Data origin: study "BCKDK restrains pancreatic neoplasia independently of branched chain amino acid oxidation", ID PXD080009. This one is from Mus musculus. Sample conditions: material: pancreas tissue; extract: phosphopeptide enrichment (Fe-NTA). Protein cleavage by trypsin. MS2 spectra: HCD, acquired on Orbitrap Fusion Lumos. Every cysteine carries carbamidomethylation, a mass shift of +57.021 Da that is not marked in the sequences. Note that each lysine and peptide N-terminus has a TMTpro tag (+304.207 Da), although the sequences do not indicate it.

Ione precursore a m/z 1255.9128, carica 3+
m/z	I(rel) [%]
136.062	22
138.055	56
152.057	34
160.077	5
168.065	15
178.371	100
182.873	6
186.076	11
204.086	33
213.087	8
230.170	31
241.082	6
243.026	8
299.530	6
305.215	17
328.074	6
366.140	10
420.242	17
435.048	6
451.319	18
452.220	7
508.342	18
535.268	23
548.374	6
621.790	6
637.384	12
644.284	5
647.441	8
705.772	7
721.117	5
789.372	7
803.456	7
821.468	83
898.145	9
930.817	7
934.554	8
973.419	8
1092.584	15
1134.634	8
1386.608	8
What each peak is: intact tag at 305.215; b1 at 420.242; y1 at 451.319; y2 at 508.342; b2 at 535.268; y3 at 637.384; b5-H3PO4 at 789.372; y5-H2O at 803.456; y5 at 821.468; y6 at 934.554; y16 2+ at 1092.584; y8 at 1134.634
Candidate: DDGQS(ph)DS(ph)QAVDGDGKTEASEALPSEGK, probability 65% / DDGQS(ph)DSQAVDGDGKTEAS(ph)EALPSEGK, probability 15% / anything else, probability 20%
Neutral mass: 3764.717 Da